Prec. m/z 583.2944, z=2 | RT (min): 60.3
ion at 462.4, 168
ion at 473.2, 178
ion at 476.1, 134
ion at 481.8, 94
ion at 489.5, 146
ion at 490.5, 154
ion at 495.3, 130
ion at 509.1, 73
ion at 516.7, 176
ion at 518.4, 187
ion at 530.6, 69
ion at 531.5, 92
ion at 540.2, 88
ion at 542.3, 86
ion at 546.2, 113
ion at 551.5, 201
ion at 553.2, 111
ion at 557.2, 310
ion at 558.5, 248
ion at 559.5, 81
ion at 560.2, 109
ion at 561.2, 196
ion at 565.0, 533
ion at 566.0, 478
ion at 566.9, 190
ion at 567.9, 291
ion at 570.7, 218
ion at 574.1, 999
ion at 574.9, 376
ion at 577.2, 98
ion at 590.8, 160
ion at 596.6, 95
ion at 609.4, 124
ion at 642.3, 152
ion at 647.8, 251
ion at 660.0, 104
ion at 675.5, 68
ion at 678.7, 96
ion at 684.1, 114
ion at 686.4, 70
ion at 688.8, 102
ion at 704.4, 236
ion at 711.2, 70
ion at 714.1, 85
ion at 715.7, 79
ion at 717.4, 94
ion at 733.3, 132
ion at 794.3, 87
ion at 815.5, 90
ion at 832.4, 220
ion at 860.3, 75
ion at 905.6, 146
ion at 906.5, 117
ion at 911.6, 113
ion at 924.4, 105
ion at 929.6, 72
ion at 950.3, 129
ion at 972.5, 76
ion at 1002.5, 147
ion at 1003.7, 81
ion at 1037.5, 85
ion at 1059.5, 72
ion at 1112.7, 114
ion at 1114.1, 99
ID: YGIQM(ox)PAFSK(+8)
Probability correct: 99%
Theoretical neutral mass: 1164.5729 Da
Share of listed intensity explained: 23%
Cleavages seen: 6 of 9
Measured neutral mass: 1164.574 Da
Peak annotations:
ion	m/z
precursor-H2O++	574.1
y5	557.2
y6	704.4
y7	832.4
y8++	473.2
y9	1002.5
b8	924.4
y5-NH3	540.2
y6-H2O	686.4

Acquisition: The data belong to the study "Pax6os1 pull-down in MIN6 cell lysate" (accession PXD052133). The origin of the sample is Mus musculus. Recorded for this sample: strain: MIN6; material: cell lysate; treatment: RNA pull-down; bait: Pax6os1 (heavy) mixed with Slc16a1 3' UTR control (light). The protein sample was treated with trypsin for digestion. These are CID spectra acquired on Orbitrap Fusion. Low-resolution MS/MS; allow 0.5 m/z on fragment masses.